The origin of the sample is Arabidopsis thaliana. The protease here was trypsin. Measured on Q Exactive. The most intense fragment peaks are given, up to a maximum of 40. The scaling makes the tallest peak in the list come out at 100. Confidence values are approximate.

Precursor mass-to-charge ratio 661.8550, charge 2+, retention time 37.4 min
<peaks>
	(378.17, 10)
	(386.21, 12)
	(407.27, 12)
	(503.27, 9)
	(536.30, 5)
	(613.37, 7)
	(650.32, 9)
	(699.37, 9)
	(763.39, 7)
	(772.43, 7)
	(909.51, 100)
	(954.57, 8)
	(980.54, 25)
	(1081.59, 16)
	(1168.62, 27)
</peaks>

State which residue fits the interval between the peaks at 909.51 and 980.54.
With a residue mass of 71.04, alanine (A) matches the gap of 71.03.

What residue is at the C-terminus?
Lysine (K)

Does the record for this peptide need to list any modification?
No, none to report.

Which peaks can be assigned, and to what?
407.27 -> y3, 536.30 -> y4, 699.37 -> y5, 909.51 -> y7, 980.54 -> y8, 1081.59 -> y9, 1168.62 -> y10, 650.32 -> int. PIYEF

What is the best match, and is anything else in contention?
GPSTAPIYEFLK
Probability: 99%

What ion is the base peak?
m/z 909.51 is due to y7, that is, the last 7 residues (PIYEFLK), charge 1+.

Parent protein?
Phospholipid hydroperoxide glutathione peroxidase 1, chloroplastic (GPX1, P52032), residues 176 to 187; number of other genes with the same peptide: 1.